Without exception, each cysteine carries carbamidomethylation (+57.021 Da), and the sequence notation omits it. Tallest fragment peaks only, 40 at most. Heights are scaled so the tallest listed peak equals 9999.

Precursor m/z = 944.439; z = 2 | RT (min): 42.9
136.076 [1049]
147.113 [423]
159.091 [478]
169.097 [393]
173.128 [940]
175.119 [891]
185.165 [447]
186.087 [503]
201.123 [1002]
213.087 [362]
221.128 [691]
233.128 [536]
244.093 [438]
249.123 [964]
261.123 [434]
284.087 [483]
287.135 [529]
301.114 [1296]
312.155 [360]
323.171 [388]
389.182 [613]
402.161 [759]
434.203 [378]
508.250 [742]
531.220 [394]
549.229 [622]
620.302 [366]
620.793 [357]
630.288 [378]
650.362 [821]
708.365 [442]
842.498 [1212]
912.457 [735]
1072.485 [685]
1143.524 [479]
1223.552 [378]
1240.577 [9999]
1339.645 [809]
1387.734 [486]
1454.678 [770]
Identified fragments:
1240.577: y11
301.114: internal GQD
201.123: internal SI
249.123: b2
173.128: internal SI-CO
175.119: y1
1339.645: y12
1454.678: y13
402.161: internal TGQD
508.250: y4
912.457: y8
221.128: a2
1072.485: y9
549.229: b5
287.135: y2-NH3
186.087: internal GQ
1143.524: y10
708.365: y6
244.093: internal QD
531.220: b5-H2O
169.097: internal PA
434.203: b4
630.288: b6-H2O
1223.552: y11-NH3
312.155: internal DVP
620.793: y11(2+)
Leading candidate: FTGQDVPACGFSIGFER (confidence 99%)
Calculated monoisotopic mass: 1886.8621 Da; Backbone bonds with an ion: 10 of 16; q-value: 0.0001; Source protein: Histidine--tRNA ligase (hisS, C7G6Y8); Precursor neutral mass: 1886.863 Da; Order not fixed by the main ion series: F1-T2, G3-Q4, G10-F11, S12-I13, G14-E16

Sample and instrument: Source organism: Roseburia intestinalis L1-82. Experimental condition: strain: L1-82; genome: PRJNA30005; medium: YCFA with 0.5% glucose; time: mid-exponential phase. Digestion protease: trypsin. Recorded with HCD fragmentation (instrument: Q Exactive).